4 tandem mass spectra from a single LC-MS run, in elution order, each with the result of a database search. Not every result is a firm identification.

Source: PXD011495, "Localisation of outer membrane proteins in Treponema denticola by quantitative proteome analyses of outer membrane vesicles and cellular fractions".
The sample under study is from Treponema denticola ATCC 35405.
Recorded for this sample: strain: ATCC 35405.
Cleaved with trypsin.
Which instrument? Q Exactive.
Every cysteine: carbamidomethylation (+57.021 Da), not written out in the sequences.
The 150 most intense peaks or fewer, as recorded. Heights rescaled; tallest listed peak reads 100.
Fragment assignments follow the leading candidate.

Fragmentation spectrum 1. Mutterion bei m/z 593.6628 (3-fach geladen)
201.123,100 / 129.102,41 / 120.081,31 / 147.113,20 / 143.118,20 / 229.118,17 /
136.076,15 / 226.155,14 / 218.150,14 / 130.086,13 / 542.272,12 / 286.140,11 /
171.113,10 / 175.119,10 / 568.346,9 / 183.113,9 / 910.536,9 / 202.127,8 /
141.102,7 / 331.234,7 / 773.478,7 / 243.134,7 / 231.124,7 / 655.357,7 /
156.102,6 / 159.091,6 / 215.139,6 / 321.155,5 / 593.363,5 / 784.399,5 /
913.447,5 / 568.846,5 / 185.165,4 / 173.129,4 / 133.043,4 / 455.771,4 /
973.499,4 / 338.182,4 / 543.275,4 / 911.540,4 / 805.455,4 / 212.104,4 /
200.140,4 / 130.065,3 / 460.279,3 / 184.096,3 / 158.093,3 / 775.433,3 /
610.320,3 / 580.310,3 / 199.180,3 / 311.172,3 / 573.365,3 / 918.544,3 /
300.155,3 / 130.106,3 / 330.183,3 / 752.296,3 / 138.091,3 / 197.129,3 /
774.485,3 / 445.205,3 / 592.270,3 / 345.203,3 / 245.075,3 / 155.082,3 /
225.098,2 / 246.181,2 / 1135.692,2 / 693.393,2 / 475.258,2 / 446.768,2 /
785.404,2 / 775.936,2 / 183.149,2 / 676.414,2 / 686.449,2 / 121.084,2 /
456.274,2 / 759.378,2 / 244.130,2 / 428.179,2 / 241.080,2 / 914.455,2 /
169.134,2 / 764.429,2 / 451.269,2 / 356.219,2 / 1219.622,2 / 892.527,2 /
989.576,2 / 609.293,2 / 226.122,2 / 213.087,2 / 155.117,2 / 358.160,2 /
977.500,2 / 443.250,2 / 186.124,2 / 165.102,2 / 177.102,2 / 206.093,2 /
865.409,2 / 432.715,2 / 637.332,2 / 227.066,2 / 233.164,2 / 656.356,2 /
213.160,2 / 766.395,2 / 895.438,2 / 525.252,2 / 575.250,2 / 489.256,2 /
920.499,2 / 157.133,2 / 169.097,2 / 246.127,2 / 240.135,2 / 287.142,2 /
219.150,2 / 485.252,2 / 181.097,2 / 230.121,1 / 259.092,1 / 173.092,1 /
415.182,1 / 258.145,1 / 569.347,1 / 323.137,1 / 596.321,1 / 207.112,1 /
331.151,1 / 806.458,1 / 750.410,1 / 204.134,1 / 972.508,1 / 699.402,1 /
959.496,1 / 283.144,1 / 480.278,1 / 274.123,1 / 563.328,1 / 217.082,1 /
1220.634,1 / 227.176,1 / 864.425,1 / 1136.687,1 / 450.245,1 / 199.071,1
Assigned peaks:
147.11 y1 +K
218.15 y2 +A
331.23 y3 +L
460.28 y4 +E
573.37 y5 +L
686.45 y6 +I
773.48 y7 +S
910.54 y8 +H
455.77 y8++
1135.69 y10 +PK
568.35 y10++
775.43 y14++
229.12 b2 +DL
286.14 b3 +G
129.10 y1-H2O
130.09 y1-NH3
200.14 y2-H2O
443.25 y4-NH3
892.53 y8-H2O
446.77 y8-H2O++
201.12 a2
258.15 a3
300.16 int GLE
338.18 int HSI
356.22 int ILE
358.16 int LED
415.18 int GLED
450.25 int PKHS
451.27 int HSIL
563.33 int PKHSI
676.41 int PKHSIL
130.11 y1-H2O isotope
202.13 a2 isotope
230.12 b2 isotope
287.14 b3 isotope
456.27 y8++ isotope
568.85 y10++ isotope
569.35 y10++ 2nd isotope
774.49 y7 isotope
775.94 y14++ isotope
911.54 y8 isotope
1136.69 y10 isotope
Leading candidate: DLGLEDPKHSILELAK picked at isotope +1
Confidence: very strong
Not ruled out: none close
PTMs: none
Elemental formula: C79H132N20O26
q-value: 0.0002
Organism: Treponema denticola

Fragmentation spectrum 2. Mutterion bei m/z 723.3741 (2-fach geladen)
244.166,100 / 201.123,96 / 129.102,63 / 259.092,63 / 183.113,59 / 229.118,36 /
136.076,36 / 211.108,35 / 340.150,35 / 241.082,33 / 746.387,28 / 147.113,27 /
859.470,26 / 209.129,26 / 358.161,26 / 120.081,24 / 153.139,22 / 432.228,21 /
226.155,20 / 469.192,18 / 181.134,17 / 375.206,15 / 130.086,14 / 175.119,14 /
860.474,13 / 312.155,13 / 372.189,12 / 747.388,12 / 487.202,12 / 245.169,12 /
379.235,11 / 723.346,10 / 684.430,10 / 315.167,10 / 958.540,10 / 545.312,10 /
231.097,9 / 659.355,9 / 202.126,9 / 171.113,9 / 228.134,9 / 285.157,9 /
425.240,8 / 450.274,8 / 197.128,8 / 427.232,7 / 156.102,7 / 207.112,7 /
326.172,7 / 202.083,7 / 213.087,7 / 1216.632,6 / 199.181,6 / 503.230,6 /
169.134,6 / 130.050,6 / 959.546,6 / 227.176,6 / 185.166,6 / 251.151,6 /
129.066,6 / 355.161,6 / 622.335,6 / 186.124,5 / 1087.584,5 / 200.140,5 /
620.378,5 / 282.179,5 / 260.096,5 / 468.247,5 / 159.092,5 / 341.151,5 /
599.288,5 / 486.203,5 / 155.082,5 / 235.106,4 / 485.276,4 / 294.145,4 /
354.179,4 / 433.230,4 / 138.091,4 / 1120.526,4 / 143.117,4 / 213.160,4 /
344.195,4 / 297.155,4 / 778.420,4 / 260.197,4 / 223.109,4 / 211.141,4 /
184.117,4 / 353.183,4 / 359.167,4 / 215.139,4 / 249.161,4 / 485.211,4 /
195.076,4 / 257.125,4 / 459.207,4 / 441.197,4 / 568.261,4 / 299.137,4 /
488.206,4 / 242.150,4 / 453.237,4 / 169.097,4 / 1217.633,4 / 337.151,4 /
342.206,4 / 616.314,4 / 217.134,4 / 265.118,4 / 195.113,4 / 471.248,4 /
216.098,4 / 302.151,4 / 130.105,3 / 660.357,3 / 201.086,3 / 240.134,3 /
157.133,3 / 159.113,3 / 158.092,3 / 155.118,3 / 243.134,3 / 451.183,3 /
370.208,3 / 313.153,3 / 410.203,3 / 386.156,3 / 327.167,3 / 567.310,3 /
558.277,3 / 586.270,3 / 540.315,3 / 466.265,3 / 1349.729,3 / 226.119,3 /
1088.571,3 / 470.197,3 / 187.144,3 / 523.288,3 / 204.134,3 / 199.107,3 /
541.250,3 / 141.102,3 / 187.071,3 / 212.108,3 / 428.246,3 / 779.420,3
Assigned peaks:
147.11 y1 +K
244.17 y2 +P
375.21 y3 +M
432.23 y4 +G
545.31 y5 +L
659.36 y6 +N
746.39 y7 +S
859.47 y8 +L
958.54 y9 +V
1087.58 y10 +E
1216.63 y11 +E
229.12 b2 +EV
358.16 b3 +E
487.20 b4 +E
586.27 b5 +V
129.10 y1-H2O
130.09 y1-NH3
226.16 y2-H2O
211.11 b2-H2O
340.15 b3-H2O
469.19 b4-H2O
568.26 b5-H2O
201.12 a2
459.21 a4
558.28 a5
143.12 int LG-CO
171.11 int LG
185.17 int VL-CO
200.14 int NL-CO
202.08 int SN
213.16 int VL
228.13 int NL
231.10 int EE-CO
241.08 int EE-H2O
259.09 int EE
285.16 int NLG
297.16 int LSN-H2O
302.15 int LGM
315.17 int LSN
372.19 int SNLG
471.25 int EEVL
130.11 y1-H2O isotope
202.13 a2 isotope
245.17 y2 isotope
260.10 int EE isotope
341.15 b3-H2O isotope
359.17 b3 isotope
433.23 y4 isotope
470.20 b4-H2O isotope
488.21 b4 isotope
660.36 y6 isotope
747.39 y7 isotope
860.47 y8 isotope
959.55 y9 isotope
1217.63 y11 isotope
Leading candidate: EVEEVLSNLGMPK picked at isotope +1
Confidence: very strong
Not ruled out: none close
PTMs: none
Elemental formula: C62H105N15O22S
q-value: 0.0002
Organism: Treponema denticola

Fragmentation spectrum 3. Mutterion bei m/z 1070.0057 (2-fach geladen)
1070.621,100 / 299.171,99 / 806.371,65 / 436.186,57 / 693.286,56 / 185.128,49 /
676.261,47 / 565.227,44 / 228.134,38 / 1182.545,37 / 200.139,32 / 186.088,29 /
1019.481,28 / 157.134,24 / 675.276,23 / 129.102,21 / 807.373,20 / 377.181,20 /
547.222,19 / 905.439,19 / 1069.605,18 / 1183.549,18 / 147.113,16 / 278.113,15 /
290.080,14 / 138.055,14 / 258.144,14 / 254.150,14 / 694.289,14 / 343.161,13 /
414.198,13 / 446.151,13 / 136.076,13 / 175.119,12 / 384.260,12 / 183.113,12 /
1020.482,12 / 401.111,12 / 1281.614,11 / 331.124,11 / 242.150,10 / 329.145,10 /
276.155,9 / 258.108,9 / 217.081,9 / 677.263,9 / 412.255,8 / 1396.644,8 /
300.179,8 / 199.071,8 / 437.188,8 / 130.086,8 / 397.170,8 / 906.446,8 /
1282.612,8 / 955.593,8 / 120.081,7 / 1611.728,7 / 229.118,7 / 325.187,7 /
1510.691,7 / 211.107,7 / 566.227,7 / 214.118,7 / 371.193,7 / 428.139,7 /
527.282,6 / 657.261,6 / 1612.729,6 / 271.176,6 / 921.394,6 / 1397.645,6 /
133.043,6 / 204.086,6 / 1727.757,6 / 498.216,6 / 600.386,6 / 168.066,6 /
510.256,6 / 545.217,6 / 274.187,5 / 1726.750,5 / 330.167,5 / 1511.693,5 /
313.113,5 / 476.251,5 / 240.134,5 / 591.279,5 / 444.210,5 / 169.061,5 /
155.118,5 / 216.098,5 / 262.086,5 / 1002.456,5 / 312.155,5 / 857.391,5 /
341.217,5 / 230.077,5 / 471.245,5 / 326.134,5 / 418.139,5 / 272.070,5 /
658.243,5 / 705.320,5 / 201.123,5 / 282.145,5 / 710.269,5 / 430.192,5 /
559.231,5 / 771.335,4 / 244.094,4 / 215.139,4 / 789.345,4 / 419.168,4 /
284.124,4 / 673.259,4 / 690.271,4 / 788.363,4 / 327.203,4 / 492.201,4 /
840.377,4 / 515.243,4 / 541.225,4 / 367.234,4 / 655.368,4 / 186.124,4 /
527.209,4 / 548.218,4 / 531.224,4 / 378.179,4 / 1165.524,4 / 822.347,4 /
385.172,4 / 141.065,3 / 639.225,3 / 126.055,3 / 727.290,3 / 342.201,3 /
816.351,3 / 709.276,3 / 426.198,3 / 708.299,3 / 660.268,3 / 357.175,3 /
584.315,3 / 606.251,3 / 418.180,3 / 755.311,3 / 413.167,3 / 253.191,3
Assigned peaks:
147.11 y1 +K
276.16 y2 +E
436.19 y3 +C
565.23 y4 +E
693.29 y5 +Q
806.37 y6 +I
905.44 y7 +V
1019.48 y8 +N
1182.55 y9 +Y
1281.61 y10 +V
1396.64 y11 +D
1510.69 y12 +N
1611.73 y13 +T
1726.75 y14 +D
185.13 b2 +IA
299.17 b3 +N
412.26 b4 +L
527.28 b5 +D
129.10 y1-H2O
130.09 y1-NH3
258.14 y2-H2O
418.18 y3-H2O
547.22 y4-H2O
675.28 y5-H2O
676.26 y5-NH3
788.36 y6-H2O
789.35 y6-NH3
1002.46 y8-NH3
1165.52 y9-NH3
282.15 b3-NH3
510.26 b5-NH3
840.38 b8-NH3
157.13 a2
271.18 a3
384.26 a4
186.09 int AN
186.12 int NV-CO
199.07 int DT-H2O
200.14 int NL-CO
201.12 int LD-CO
214.12 int NV
216.10 int TN
217.08 int DT
228.13 int NL
229.12 int LD
230.08 int ND
242.15 int IQ
258.11 int QE
262.09 int EC-CO
272.07 int EC-H2O
278.11 int YN
290.08 int EC
312.16 int LDT-H2O
313.11 int DTN-H2O
327.20 int NVI
329.15 int NDV
330.17 int LDT
331.12 int DTN
341.22 int VIQ
343.16 int NLD
371.19 int IQE
377.18 int VYN
414.20 int ANLD
418.14 int QEC
430.19 int TNDV
444.21 int NLDT
446.15 int DTND
476.25 int VYNV
531.22 int IQEC
133.04 imm. C(cam)
136.08 imm. Y
437.19 y3 isotope
566.23 y4 isotope
677.26 y5-NH3 isotope
694.29 y5 isotope
807.37 y6 isotope
906.45 y7 isotope
1020.48 y8 isotope
1183.55 y9 isotope
1282.61 y10 isotope
1397.65 y11 isotope
1511.69 y12 isotope
1612.73 y13 isotope
1727.76 y14 isotope
Leading candidate: IANLDTNDVYNVIQECEK picked at isotope +1
Confidence: very strong
Not ruled out: none close
PTMs: only the fixed ones
Elemental formula: C90H144N24O34S
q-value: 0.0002
Organism: Treponema denticola

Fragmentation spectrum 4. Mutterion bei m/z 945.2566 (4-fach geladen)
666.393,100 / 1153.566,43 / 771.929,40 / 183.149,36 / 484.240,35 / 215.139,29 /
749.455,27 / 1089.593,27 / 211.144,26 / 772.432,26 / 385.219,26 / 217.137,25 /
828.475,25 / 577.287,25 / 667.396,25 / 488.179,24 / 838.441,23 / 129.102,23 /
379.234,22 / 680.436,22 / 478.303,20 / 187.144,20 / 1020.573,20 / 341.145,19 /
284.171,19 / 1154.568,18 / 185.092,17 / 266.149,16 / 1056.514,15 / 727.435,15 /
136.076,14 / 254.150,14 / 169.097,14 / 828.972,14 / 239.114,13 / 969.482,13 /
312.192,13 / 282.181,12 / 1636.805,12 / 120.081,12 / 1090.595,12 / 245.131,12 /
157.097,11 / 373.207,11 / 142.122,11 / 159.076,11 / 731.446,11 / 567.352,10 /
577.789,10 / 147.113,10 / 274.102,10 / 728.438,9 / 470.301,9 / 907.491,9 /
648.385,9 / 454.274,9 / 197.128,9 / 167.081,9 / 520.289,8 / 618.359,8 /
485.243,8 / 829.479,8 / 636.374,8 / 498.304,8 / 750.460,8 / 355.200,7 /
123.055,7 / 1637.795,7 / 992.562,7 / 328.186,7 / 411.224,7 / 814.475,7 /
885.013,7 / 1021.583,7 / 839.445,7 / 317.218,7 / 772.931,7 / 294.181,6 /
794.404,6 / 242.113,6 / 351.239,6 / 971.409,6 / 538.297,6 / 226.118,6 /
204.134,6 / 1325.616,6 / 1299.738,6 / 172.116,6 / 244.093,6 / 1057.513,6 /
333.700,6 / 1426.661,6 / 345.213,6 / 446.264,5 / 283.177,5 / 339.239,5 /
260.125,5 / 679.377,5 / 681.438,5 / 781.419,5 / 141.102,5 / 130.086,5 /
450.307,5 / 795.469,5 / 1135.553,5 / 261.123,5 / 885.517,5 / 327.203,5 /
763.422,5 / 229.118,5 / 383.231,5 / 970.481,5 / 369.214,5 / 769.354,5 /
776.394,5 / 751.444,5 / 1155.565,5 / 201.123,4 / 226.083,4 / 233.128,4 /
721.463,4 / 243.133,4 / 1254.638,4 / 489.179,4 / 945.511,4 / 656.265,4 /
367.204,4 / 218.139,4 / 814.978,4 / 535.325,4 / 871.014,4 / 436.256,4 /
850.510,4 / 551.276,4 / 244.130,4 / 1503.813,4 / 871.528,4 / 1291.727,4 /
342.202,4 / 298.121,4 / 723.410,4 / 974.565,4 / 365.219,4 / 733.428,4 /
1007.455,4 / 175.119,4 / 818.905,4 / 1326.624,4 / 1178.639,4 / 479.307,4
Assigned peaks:
147.11 y1 +K
284.17 y2 +H
385.22 y3 +T
498.30 y4 +I
666.39 y6 +PA
333.70 y6++
781.42 y7 +D
838.44 y8 +G
969.48 y9 +M
1056.51 y10 +S
1153.57 y11 +P
577.29 y11++
1325.62 y13 +GD
1426.66 y14 +T
1636.81 y16 +PI
818.91 y16++
215.14 b2 +LT
373.21 b4 +GT
850.51 b9
129.10 y1-H2O
130.09 y1-NH3
648.39 y6-H2O
1135.55 y11-H2O
197.13 b2-H2O
254.15 b3-H2O
355.20 b4-H2O
733.43 b8-H2O
187.14 a2
345.21 a4
242.11 int TGT-H2O
260.13 int TGT
266.15 int PPA
274.10 int TGD
282.18 int PAL
294.18 int TLP-H2O
312.19 int TLP
339.24 int PLK
341.15 int PQD
342.20 int DII
369.21 int GTLP
379.23 int PPAL
383.23 int PAIT
478.30 int PPALV
484.24 int PITGD
488.18 int PSMGD
520.29 int PAITH
535.33 int PPALVG
567.35 int PLKDI
679.38 int PQDPLK
680.44 int PLKDII
479.31 int PPALV isotope
485.24 int PITGD isotope
489.18 int PSMGD isotope
577.79 y11++ isotope
667.40 y6 isotope
681.44 int PLKDII isotope
839.45 y8 isotope
970.48 y9 isotope
1057.51 y10 isotope
1154.57 y11 isotope
1155.57 y11 2nd isotope
1326.62 y13 isotope
1637.80 y16 isotope
Leading candidate: LTGTPPALVGTLPQDPLKDIIPITGDPSMGDPAITHK picked at isotope +1
Confidence: weak
Not ruled out: LTGTPPALVGTLPQ[Deamidated]DPLKDIIPITGDPSMGDPAITHK (very weak)
A deamidated peptide is hard to tell from a heavier isotope of the unmodified one.
Organism: Treponema denticola